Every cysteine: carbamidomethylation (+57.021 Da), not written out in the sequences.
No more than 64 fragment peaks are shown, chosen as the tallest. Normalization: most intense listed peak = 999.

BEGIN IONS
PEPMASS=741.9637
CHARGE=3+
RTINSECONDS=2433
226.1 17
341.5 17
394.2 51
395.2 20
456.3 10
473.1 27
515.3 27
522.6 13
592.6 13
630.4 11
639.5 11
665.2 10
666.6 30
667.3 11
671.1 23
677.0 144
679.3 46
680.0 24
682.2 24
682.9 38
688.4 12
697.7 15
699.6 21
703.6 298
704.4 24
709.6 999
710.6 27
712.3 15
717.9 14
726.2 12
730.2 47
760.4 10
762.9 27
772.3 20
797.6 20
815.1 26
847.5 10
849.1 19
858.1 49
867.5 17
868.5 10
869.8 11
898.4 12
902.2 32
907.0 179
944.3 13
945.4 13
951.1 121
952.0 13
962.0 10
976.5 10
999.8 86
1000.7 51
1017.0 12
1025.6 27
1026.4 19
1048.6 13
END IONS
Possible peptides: {"KPWS(ph)QCPGCVFDS(ph)PKDR": 0.99}
Elemental formula: C89H136N26O33P2S2
Monoisotopic mass: 2222.8680 Da
Mass error: +0.6 ppm
Intensity explained: 55%
Bond coverage: 4 of 16
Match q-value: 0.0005
Source protein: Protein FAM170A (Fam170a, Q66LM6)
Location: 305-321
Taxon: Mus musculus
Order not fixed by the main ion series: K1-P2, S4-D12, P14-R17
Annotation: 515.3 y4, 682.2 y5, 907.0 y14^2, 999.8 y15^2, 858.1 y14-H3PO4^2, 951.1 y15-H3PO4^2, 394.2 b3-H2O, 762.9 b12-H2O^2, 709.6 precursor-H3PO4^3, 395.2 b3-H2O M+1

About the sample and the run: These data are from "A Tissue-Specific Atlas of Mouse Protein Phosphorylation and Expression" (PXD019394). The sample derives from Mus musculus. Recorded for this sample: run type: fraction series; material: testis; extract: phosphopeptides, SCX-IMAC enrichment; fraction: 10. Digest: trypsin. The mass spectrometer used was LTQ Orbitrap, with CID as the fragmentation method. Low-resolution MS/MS; allow 0.5 m/z on fragment masses.